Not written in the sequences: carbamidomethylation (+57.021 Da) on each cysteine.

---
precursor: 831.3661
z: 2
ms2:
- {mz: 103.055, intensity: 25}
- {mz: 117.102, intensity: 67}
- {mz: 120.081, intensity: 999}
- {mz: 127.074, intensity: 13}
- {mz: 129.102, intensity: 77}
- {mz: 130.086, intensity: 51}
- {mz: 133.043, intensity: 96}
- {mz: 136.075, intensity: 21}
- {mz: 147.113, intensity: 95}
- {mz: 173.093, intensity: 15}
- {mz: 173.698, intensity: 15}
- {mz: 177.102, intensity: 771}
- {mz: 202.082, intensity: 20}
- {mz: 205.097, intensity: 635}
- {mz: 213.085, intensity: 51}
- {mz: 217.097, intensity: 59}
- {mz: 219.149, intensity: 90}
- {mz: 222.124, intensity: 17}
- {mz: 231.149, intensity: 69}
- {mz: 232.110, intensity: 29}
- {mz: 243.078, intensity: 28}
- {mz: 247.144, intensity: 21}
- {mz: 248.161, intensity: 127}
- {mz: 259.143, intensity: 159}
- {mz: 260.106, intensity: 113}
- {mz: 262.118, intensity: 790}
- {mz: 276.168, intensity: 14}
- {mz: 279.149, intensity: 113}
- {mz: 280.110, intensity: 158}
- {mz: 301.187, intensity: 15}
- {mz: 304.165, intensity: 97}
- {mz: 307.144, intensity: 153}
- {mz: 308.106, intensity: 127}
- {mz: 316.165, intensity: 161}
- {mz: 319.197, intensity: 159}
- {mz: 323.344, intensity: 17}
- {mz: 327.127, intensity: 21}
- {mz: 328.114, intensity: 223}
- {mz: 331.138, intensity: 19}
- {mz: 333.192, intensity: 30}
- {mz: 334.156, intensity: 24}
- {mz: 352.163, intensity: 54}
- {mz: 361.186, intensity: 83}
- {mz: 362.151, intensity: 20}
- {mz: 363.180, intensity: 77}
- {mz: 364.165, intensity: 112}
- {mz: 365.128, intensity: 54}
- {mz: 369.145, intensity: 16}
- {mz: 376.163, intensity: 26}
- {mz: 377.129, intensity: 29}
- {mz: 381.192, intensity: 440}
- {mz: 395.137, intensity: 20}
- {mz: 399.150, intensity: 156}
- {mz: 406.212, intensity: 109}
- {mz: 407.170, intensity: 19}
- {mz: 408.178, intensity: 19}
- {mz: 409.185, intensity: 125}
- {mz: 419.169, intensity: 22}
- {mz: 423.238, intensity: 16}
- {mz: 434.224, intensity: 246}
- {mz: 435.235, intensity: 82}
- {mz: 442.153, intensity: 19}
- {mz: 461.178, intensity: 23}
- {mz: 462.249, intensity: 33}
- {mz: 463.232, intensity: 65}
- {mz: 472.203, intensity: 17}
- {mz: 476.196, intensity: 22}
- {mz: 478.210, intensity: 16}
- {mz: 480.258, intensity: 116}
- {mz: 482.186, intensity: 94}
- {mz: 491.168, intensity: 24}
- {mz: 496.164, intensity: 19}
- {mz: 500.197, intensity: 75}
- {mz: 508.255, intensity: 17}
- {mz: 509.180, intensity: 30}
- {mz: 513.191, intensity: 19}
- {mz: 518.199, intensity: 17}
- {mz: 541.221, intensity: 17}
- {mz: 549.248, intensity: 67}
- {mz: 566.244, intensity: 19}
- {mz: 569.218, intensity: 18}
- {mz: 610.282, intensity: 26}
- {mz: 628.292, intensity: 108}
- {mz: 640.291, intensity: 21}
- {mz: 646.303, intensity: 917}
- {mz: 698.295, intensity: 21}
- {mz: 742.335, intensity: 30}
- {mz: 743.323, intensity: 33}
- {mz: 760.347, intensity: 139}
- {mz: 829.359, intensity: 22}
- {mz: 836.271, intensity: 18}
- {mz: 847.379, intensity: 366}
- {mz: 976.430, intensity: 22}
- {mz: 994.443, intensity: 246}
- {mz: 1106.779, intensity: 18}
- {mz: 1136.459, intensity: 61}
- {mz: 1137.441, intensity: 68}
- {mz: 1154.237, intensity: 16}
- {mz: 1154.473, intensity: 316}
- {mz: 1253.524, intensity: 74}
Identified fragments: 120.081 [imm. F], 129.102 [y1-H2O], 130.086 [y1-NH3], 133.043 [imm. C(cam)], 147.113 [y1], 173.093 [internal AT], 177.102 [a2], 202.082 [internal SN], 205.097 [b2], 213.085 [internal PD], 219.149 [internal FV-CO], 232.110 [internal VC-CO], 247.144 [internal FV], 248.161 [y2], 260.106 [internal VC], 262.118 [b3], 280.110 [internal CF-CO], 301.187 [y3-H2O], 304.165 [internal GFV], 308.106 [internal CF], 319.197 [y3], 327.127 [internal NPD], 328.114 [internal PDD], 352.163 [internal FGF], 377.129 [internal CFS-H2O], 381.192 [a4], 395.137 [internal CFS], 399.150 [internal PDDA], 409.185 [b4], 434.224 [y4], 442.153 [internal NPDD], 480.258 [a5], 500.197 [internal PDDAT], 508.255 [b5], 509.180 [internal CFSN], 549.248 [y5], 628.292 [y6-H2O], 646.303 [y6], 742.335 [y7-H2O], 743.323 [y7-NH3], 760.347 [y7], 829.359 [y8-H2O], 847.379 [y8], 976.430 [y9-H2O], 994.443 [y9], 1136.459 [y10-H2O], 1137.441 [y10-NH3], 1154.473 [y10]
Top candidate: GFGFVCFSNPDDATK
P(correct): 99%
Could also be: none found
Calculated monoisotopic mass: 1660.7192 Da
Intensity explained: 79%
Bonds covered: 13 of 14
Measured neutral mass: 1660.718 Da
Stretches of unproven order: G1-F2

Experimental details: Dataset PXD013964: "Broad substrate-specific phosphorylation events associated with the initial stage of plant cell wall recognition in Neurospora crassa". Sample species: Neurospora crassa. Conditions of this sample: strain: FGSC 2489; genotype: wild type; medium: Vogel's salts, pre-grown on 2% sucrose; treatment: glucomannodextrins; dose: 2 mM; time: 2 minute. Proteolytic enzyme: trypsin. Which instrument? Q Exactive.